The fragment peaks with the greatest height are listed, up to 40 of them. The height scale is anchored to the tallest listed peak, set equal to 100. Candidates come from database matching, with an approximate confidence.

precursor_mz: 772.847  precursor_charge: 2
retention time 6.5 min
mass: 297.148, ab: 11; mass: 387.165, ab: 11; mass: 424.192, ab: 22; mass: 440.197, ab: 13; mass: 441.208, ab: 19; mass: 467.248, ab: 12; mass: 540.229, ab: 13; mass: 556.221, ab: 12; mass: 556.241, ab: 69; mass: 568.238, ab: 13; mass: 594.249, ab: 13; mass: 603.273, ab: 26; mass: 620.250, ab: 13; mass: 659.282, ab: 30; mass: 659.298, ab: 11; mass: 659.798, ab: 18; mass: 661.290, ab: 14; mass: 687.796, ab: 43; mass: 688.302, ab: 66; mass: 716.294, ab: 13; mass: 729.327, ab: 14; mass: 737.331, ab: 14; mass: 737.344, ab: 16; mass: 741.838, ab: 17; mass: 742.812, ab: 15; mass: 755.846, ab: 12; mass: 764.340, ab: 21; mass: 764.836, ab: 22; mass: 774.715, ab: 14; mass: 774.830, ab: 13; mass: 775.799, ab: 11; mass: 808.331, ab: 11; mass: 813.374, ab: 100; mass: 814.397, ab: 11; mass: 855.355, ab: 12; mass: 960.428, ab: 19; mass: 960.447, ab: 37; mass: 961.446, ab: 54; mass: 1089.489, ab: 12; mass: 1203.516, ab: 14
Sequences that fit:
1) AVGNNEFGTVDHER | 99%
Mods: none; Calculated mass: 1543.7015 Da; Share of listed intensity explained: 53%; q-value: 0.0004; Cleavage: one end was not made by the enzyme; Order not fixed by the main ion series: G8-V10, H12-R14
Ion assignments: y7 = 813.374; y4 = 556.241; y12²⁺ isotope = 688.302; y12²⁺ = 687.796; y8 = 960.447; parent-NH3²⁺ isotope = 764.836; y3-NH3 = 424.192; parent-NH3²⁺ = 764.340; y3 = 441.208; y13²⁺ = 737.344; y10 = 1203.516; b6-NH3 = 568.238; y9 = 1089.489; y11²⁺ = 659.298

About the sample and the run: Experimental condition: organism: Macaca fascicularis; material: sperm. The peptides result from digestion with trypsin. Tandem mass spectra were obtained on timsTOF Pro.